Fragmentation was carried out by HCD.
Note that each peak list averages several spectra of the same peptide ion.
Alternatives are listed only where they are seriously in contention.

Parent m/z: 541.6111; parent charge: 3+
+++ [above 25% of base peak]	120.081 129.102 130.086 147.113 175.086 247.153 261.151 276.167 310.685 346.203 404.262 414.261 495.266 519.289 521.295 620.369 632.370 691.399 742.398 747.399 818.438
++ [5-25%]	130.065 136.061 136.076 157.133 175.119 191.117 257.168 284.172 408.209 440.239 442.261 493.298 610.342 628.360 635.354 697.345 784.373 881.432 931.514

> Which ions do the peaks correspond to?
147.113 y1, 284.172 y2, 495.266 y4, 697.345 y5, 784.373 y6, 881.432 y7, 442.261 b3, 628.360 b5, 742.398 b6, 129.102 y1-H2O, 130.086 y1-NH3, 120.081 b2-NH3²⁺, 610.342 b5-H2O, 414.261 a3

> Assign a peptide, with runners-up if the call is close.
RVWVSNPSW(ox)PNHK (firm)

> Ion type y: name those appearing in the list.
y1, y2, y4, y5, y6 and y7.

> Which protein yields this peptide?
Aspartate aminotransferase (aspC, P00509), residues 122 to 134.